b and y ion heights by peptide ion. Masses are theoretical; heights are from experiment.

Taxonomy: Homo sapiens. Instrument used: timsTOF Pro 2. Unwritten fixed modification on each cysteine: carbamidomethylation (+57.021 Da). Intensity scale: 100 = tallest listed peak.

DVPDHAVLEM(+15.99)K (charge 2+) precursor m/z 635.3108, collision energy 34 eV
294.15 39 y2
312.16 16 b3
423.19 31 y3
536.27 14 y4
564.24 33 b5
635.28 100 b6
635.34 56 y5
706.38 53 y6
843.44 31 y7
847.43 40 b8
1055.52 20 y9
1123.51 16 b10

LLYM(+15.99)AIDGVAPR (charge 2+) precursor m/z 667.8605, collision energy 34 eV
343.21 14 y3
390.24 46 b3
499.30 100 y5
537.27 16 b4
608.31 30 b5
614.33 33 y6
727.41 60 y7
798.45 51 y8

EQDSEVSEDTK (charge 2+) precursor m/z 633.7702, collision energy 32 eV
248.16 39 y2
258.11 32 b2
363.19 55 y3
373.14 37 b3
492.23 50 y4
579.26 97 y5
678.33 100 y6
807.37 11 y7
894.41 53 y8
1009.43 36 y9

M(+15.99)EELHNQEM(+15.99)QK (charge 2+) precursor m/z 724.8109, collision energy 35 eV
275.17 48 y2
406.13 18 b3
422.21 100 y3
519.21 14 b4
551.25 65 y4
770.31 52 b6
793.35 15 y6
930.41 15 y7
1043.49 30 y8
1174.45 49 b9

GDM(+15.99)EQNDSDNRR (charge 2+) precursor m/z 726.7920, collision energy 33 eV
320.09 94 b3
445.26 100 y3
449.13 50 b4
577.19 62 b5
647.32 16 y5
806.26 16 b7
1004.45 17 y8
1008.32 17 b9